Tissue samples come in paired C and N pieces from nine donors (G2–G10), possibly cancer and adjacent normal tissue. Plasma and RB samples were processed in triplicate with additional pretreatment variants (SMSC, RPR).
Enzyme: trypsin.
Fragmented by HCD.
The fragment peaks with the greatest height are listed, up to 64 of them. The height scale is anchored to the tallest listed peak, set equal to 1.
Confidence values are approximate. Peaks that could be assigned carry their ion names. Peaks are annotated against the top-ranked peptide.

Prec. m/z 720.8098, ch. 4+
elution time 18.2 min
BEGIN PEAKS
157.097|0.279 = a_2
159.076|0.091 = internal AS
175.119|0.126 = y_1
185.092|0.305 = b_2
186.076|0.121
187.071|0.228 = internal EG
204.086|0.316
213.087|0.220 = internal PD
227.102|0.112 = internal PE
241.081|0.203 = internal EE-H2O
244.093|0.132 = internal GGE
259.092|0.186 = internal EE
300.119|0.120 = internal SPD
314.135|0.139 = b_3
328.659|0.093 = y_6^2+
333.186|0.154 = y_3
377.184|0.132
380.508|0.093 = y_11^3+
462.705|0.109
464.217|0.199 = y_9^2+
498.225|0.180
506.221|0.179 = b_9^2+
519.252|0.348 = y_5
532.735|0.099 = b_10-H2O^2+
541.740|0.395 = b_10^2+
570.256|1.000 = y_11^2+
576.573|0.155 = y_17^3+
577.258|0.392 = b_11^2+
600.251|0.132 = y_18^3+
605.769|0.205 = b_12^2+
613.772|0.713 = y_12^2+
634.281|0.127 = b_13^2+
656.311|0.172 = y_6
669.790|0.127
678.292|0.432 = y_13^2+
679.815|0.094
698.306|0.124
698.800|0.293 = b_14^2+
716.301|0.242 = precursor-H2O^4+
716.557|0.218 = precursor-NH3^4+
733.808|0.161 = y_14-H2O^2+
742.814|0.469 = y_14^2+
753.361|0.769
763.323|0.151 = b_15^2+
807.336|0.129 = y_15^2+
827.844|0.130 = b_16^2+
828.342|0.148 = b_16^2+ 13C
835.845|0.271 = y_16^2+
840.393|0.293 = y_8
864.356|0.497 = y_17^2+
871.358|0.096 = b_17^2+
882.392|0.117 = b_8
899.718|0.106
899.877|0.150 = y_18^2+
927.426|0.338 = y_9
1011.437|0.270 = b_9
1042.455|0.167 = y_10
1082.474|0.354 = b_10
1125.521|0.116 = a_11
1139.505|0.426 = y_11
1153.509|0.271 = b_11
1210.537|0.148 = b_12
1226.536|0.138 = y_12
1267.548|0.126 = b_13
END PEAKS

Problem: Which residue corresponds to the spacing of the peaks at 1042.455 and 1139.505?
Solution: The distance between the peaks is 97.050, which fits the residue mass of proline (P), 97.053.

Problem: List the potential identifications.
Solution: SPEGPREEEAAGGEEESPDSSPHGEASR - 98%

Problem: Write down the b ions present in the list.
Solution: b2, b3, b8, b9, b10, b11, b12, b13, b14, b15, b16 and b17.

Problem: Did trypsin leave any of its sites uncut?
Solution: The count is 1, after R6.

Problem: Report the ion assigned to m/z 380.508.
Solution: m/z 380.508 is labelled y_11^3+, which refers to the last 11 residues (PDSSPHGEASR), charge 3+.

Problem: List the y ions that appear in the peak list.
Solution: y1, y3, y5, y6, y8, y9, y10, y11, y12, y13, y14, y15, y16, y17 and y18.